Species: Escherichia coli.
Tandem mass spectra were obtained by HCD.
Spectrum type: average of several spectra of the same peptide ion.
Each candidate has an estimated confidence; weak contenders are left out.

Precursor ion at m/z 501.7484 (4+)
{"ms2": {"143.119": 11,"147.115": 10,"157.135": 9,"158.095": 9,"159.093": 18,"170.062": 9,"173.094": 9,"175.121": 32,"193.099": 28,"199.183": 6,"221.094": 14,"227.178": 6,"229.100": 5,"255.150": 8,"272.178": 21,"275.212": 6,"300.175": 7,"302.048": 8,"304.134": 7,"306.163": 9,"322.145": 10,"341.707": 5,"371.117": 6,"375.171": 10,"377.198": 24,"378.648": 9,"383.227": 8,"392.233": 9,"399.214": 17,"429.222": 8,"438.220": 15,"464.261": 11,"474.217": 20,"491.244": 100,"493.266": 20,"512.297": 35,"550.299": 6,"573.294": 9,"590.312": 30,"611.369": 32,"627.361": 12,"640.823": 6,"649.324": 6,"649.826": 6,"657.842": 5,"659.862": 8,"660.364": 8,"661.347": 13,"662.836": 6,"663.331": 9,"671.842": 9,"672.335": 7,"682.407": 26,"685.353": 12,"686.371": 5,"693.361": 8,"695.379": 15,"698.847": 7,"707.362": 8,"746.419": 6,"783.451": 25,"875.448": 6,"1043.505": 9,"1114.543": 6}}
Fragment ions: 175.121 -> y1 | 306.163 -> y2 | 377.198 -> y3 | 491.244 -> y4 | 590.312 -> y5 | 661.347 -> y6 | 300.175 -> b2 | 685.353 -> b6 | 672.335 -> b13++ | 158.095 -> y1-NH3 | 474.217 -> y4-NH3 | 573.294 -> y5-NH3 | 663.331 -> b13-H2O++ | 698.847 -> b14-H2O++ | 272.178 -> a2 | 159.093 -> imm W
Possible sequences:
- WLGRGDKN[+0.9840]TADGAAVNAMR: 90%
Mods: deamidation on N8
Backbone bonds with an ion: 8 of 18
Source protein: Fructose-1,6-bisphosphatase 1 class 2 (glpX, P0A9C9)
Taxon: Escherichia coli